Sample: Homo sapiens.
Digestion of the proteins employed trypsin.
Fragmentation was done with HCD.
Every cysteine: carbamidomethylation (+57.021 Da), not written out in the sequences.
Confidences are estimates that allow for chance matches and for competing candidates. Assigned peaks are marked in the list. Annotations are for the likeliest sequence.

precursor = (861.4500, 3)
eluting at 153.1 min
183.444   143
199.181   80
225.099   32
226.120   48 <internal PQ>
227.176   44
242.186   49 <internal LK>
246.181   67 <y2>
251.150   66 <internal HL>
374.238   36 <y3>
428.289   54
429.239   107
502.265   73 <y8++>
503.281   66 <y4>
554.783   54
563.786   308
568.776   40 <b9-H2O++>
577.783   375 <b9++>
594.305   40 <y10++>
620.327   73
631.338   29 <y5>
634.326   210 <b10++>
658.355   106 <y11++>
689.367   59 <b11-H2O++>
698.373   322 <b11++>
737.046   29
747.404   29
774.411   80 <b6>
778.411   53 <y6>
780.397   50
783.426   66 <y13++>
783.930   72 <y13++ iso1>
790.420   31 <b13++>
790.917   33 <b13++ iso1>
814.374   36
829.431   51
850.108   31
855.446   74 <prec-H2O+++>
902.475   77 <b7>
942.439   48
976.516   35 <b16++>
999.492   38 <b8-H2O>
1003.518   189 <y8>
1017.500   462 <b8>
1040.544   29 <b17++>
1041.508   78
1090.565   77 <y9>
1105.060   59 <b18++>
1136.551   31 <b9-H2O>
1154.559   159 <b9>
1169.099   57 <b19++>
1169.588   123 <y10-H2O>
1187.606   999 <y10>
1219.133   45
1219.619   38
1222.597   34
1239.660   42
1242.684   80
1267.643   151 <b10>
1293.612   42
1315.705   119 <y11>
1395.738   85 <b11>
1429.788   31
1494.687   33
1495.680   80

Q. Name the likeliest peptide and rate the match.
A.
* ELDRFIQDHLKPSPQFQEQVK	firm

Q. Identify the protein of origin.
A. 2'-5'-oligoadenylate synthase 3 (OAS3, Q9Y6K5), residues 415 to 435.

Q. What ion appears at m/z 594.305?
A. m/z 594.305 is labelled y10++, which refers to the last 10 residues (PSPQFQEQVK), charge 2+.